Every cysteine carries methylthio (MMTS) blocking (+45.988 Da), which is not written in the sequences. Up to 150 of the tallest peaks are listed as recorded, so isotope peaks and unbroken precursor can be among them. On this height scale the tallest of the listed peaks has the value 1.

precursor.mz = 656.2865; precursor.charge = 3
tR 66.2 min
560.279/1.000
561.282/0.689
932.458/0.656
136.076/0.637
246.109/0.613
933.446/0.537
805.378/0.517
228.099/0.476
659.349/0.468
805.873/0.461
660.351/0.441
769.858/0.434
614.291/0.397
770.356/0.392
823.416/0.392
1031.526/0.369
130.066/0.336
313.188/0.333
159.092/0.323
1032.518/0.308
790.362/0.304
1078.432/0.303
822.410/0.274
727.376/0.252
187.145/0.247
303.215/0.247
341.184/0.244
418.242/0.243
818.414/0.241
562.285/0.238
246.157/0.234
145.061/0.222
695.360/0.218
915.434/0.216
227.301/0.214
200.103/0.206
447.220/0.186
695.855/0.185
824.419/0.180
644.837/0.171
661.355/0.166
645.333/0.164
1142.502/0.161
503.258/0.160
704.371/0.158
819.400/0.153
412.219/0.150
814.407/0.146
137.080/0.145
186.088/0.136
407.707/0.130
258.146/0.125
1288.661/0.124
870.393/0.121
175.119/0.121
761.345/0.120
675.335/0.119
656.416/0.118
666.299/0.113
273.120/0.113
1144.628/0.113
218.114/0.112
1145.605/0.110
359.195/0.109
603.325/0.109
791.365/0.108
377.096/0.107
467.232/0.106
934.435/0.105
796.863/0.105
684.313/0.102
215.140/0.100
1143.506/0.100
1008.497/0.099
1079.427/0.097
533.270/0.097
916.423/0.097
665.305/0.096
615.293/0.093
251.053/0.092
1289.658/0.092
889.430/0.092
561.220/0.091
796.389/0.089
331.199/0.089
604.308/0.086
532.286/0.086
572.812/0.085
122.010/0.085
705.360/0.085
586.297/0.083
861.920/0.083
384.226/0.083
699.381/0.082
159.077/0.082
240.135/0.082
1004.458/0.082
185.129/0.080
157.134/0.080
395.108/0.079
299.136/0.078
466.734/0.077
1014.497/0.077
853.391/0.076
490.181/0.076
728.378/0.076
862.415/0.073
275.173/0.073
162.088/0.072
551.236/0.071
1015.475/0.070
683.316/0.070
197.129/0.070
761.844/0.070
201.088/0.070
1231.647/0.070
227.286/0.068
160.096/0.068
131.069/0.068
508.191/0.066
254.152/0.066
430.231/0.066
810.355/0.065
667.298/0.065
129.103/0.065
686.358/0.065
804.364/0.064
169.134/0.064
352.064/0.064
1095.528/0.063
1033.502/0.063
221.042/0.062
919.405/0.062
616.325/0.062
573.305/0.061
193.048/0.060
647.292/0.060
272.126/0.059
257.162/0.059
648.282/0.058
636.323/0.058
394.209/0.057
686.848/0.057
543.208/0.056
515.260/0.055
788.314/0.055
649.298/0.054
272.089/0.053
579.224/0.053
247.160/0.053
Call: RPGSSEISCDVDDIGDQK (prob. 0.90)
Modifications: only the fixed ones; Molecular formula: C77H127N23O33S2; Theoretical neutral mass: 1965.8408 Da; Mass error: -1.6 ppm; Backbone bonds with an ion: 9 of 17; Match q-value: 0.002; Order not shown by the fragments: R1-E6, D13-I14, G15-D16, Q17-K18
Peak identities:
  129.103 y1-H2O
  257.162 y2-H2O
  258.146 y2-NH3
  275.173 y2
  299.136 b6-NH3²⁺
  407.707 b8²⁺
  447.220 y4
  586.297 a6
  614.291 b6
  615.293 b6+i
  675.335 y6
  699.381 a7
  727.376 b7
  728.378 b7+i
  790.362 y7
  791.365 y7+i
  814.407 b8
  889.430 y8
  1004.458 y9
  1078.432 b10
  1079.427 b10+i

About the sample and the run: The analysed material came from Arabidopsis thaliana. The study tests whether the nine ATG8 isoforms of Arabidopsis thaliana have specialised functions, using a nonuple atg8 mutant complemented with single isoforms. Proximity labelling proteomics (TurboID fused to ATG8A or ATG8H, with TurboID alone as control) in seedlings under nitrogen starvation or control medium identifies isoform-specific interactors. Sample details: strain: Col-0; material: seedlings, 7-day-old; extract: streptavidin pull-down of biotinylated proteins, on-bead trypsin digest. Cleaved with trypsin. Instrument and fragmentation method: Orbitrap Exploris 480, HCD.